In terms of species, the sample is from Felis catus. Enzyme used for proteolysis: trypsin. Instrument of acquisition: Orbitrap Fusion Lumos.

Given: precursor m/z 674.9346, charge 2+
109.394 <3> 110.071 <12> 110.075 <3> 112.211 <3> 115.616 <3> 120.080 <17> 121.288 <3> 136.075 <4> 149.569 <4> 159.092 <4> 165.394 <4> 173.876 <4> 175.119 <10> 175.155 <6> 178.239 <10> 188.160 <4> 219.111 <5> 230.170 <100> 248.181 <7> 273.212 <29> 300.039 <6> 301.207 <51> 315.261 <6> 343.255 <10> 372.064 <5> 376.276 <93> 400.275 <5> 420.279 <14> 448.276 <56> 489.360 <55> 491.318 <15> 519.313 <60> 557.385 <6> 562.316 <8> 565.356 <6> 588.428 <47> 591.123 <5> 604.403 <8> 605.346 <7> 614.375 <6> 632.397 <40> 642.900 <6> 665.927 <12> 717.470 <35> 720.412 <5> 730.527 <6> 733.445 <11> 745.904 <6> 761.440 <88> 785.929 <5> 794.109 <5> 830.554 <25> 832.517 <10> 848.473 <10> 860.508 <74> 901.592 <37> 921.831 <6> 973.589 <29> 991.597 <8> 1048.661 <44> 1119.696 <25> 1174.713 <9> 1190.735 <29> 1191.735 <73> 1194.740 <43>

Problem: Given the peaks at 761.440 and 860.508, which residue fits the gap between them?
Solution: Between the peaks lies a gap of 99.068, matching valine (V), for which the residue mass is 99.068.

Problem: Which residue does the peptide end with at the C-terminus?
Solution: K, lysine.

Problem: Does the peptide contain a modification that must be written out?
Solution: Yes. Reportable: a TMT 6/10/11-plex tag on the N-terminus and a TMT 6/10/11-plex tag on K8.

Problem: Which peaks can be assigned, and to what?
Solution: 120.08 -> immonium F, 219.11 -> internal FA, 230.17 -> intact tag, 273.21 -> a1+, 301.21 -> b1+, 376.28 -> y1+, 420.28 -> a2+, 448.28 -> b2+, 489.36 -> y2+, 491.32 -> a3+, 519.31 -> b3+, 588.43 -> y3+, 604.40 -> a4+, 632.40 -> b4+, 665.93 -> parent-H2O++, 717.47 -> y4+, 733.45 -> a5+, 761.44 -> b5+, 830.55 -> y5+, 832.52 -> a6+, 860.51 -> b6+, 901.59 -> y6+, 973.59 -> b7+, 1048.66 -> y7+

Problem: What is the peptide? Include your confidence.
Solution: [+229.1629]-AFALEVIK[+229.1629]
Probability correct: 99%

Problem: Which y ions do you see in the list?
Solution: y1, y2, y3, y4, y5, y6 and y7.

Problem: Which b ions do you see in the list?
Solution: b1, b2, b3, b4, b5, b6 and b7.